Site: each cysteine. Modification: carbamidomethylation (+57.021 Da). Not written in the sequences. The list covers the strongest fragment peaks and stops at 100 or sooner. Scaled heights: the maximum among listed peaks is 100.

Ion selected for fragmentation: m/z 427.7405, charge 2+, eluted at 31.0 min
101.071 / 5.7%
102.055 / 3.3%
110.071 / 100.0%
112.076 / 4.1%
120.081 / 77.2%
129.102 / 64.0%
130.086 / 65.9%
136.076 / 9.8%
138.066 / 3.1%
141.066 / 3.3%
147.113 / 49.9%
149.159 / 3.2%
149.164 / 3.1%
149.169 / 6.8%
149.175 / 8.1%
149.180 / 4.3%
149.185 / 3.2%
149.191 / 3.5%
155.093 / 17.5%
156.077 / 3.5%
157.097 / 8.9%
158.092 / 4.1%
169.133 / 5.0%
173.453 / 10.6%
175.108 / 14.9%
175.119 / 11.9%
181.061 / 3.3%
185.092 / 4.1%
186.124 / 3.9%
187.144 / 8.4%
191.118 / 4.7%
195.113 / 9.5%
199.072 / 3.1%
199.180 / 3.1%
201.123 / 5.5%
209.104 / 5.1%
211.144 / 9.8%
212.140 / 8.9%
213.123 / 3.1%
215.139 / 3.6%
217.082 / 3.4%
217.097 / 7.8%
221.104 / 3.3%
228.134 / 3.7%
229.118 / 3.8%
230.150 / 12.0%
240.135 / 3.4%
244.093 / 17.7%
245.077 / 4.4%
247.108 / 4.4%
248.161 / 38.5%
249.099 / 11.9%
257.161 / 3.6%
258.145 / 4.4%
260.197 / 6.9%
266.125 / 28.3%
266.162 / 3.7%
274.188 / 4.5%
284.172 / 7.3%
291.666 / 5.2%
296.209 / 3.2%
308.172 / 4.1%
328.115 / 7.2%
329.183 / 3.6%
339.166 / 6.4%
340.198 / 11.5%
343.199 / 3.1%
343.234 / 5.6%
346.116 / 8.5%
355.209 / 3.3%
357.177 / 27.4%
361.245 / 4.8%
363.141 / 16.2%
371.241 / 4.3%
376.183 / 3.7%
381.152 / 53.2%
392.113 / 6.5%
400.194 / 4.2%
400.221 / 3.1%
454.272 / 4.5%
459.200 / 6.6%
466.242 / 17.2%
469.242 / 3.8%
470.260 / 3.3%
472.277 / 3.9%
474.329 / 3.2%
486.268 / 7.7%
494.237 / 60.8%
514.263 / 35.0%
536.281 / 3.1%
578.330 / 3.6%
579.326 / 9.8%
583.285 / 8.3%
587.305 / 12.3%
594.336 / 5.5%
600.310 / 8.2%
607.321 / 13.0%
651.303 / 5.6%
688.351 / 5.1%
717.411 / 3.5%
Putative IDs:
  HQDLITK | confident, 99%
Calculated mass: 853.4658 Da; Error: +0.8 ppm; Explained intensity: 55%; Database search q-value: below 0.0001; Observed mass: 853.466 Da; Order taken from the database: none
Interpreted peaks: 147.113 y1+ | 248.161 y2+ | 361.245 y3+ | 474.329 y4+ | 717.411 y6+ | 266.125 b2+ | 381.152 b3+ | 494.237 b4+ | 607.321 b5+ | 129.102 y1-H2O+ | 130.086 y1-NH3+ | 230.150 y2-H2O+ | 343.234 y3-H2O+ | 249.099 b2-NH3+ | 363.141 b3-H2O+ | 466.242 a4+ | 579.326 a5+ | 187.144 int. IT-CO | 201.123 int. DL-CO | 215.139 int. IT | 229.118 int. DL | 244.093 int. QD | 357.177 int. QDL | 470.260 int. QDLI | 101.071 Q immonium | 110.071 H immonium

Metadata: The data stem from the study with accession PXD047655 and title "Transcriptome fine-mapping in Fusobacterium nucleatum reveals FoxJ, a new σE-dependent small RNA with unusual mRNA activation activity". The sample originates from Fusobacterium nucleatum subsp. nucleatum ATCC 23726. Gel band excision with in-gel trypsin digestion, or reduction/alkylation, acetone precipitation, Lys-C/trypsin digestion of total protein; nanoLC-MS/MS on Orbitrap Fusion ETD with EASY-nLC 1000; MaxQuant label-free quantification. The sample was digested using trypsin. Instrument used: Orbitrap Fusion. Fragmentation used: HCD.